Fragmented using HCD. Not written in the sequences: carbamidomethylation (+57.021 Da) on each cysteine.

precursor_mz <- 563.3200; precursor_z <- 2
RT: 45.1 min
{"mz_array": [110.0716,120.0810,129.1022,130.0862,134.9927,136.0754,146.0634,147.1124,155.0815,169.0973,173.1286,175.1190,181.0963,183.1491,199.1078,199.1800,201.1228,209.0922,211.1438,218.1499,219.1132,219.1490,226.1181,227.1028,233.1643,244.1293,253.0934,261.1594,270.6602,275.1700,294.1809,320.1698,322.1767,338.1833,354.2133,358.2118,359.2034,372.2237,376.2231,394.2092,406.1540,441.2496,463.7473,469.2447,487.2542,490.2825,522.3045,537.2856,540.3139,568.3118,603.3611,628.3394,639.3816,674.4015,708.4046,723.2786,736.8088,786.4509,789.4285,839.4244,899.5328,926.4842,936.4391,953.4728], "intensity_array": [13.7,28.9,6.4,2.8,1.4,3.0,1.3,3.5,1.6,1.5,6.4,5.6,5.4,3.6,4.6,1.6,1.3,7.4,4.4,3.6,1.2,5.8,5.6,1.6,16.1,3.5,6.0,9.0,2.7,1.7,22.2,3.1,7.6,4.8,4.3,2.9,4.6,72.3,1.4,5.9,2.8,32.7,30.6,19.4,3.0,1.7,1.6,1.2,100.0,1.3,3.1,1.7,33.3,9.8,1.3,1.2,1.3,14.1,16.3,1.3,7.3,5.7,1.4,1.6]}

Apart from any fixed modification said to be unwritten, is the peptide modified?
No, none.

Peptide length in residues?
Number of residues: 11.

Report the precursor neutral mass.
1124.625 Da, calculated as (m/z − 1.00728) × 2.

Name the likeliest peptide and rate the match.
EPLFVPAPGAK
P(correct): 99%
Not ruled out: none

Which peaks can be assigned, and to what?
immonium F at 120.08; y1-H2O at 129.10; y1-NH3 at 130.09; y1 at 147.11; internal PG at 155.08; internal PA at 169.10; internal PL-CO at 183.15; a2 at 199.11; y2-NH3 at 201.12; b2-H2O at 209.09; internal PL at 211.14; y2 at 218.15; internal APG at 226.12; b2 at 227.10; internal LF-CO at 233.16; internal LF at 261.16; y6 2+ at 270.66; y3 at 275.17; b3-H2O at 322.18; y4-H2O at 354.21; internal PLF at 358.21; y4 at 372.22; internal PAPGA at 394.21; b4-H2O at 469.24; b4 at 487.25; y10-NH3 2+ at 490.28; y6 at 540.31; b5-H2O at 568.31; y7 at 639.38; y8 at 786.45; y9 at 899.53

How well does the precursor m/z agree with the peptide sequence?
Error in ppm: +2.2 (calculated m/z 563.3188).

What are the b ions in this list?
b2 and b4.

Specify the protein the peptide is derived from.
Beta,beta-carotene 15,15'-dioxygenase (BCO1, Q9HAY6), residues 457 to 467.

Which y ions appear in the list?
y1, y2, y3, y4, y6, y7, y8 and y9.